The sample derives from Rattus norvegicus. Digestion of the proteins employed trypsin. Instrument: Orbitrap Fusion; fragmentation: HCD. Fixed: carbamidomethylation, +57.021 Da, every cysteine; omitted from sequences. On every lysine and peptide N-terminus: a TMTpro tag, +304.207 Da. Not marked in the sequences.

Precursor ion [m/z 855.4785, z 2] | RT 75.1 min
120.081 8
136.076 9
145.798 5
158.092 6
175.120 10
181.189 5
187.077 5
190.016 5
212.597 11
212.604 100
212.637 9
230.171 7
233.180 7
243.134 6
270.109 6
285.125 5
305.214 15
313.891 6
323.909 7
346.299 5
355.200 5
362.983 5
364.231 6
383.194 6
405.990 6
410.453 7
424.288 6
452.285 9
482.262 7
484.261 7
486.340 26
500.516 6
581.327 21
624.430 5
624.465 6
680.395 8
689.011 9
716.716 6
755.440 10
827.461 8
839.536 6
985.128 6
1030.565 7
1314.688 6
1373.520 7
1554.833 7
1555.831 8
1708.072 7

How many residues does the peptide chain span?
12 amino acid residues.

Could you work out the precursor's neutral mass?
1708.942 Da = 2 × (m/z − 1.00728).

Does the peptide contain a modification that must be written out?
No, there is none to report.

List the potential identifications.
FEVFQPGDLVVR
P(correct): 0.99
Other candidates: none found

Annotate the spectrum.
175.120 (y1); 486.340 (y4); 755.440 (y7); 1030.565 (y9); 452.285 (b1); 581.327 (b2); 680.395 (b3); 827.461 (b4); 158.092 (y1-NH3); 424.288 (a1); 270.109 (internal PGD); 383.194 (internal PGDL); 482.262 (internal PGDLV); 120.081 (immonium F); 305.214 (intact tag)

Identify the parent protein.
Potassium/sodium hyperpolarization-activated cyclic nucleotide-gated channel 3 (Hcn3, Q9JKA8), residues 445 to 456.